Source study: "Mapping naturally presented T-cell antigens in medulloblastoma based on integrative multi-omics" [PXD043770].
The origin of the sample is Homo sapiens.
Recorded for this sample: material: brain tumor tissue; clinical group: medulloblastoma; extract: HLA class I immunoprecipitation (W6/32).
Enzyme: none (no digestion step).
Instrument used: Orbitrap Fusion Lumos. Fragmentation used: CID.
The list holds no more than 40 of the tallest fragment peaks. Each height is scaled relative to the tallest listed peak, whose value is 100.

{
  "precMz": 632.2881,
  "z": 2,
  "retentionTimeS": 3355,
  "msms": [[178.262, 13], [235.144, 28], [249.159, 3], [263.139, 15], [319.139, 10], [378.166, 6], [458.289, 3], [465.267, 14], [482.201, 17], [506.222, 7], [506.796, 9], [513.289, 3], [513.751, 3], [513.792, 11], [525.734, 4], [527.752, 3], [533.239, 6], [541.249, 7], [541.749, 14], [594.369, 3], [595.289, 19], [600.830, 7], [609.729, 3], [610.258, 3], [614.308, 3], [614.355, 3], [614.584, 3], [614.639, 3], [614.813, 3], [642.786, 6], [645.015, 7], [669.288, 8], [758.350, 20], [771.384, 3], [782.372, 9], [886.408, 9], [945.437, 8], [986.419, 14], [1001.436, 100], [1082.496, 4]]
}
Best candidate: YVDQYLYHY
Probability correct: 0.99
Modifications: none
Formula: C62H78N12O17
Calculated monoisotopic mass: 1262.5608 Da
Mass error: +0.7 ppm
Matched intensity: 68%
Cleavages seen: 7 of 8
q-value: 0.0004
Protein: Occludin (OCLN, Q16625)
Protein positions: 228-236
Order taken from the database: Y1-V2
Assigned peaks:
- 235.144: a2
- 263.139: b2
- 319.139: y2
- 378.166: b3
- 482.201: y3
- 506.222: b4
- 533.239: b8-NH3^2+
- 541.749: b8^2+
- 595.289: y4
- 669.288: b5
- 758.350: y5
- 782.372: b6
- 886.408: y6
- 945.437: b7
- 1001.436: y7
- 1082.496: b8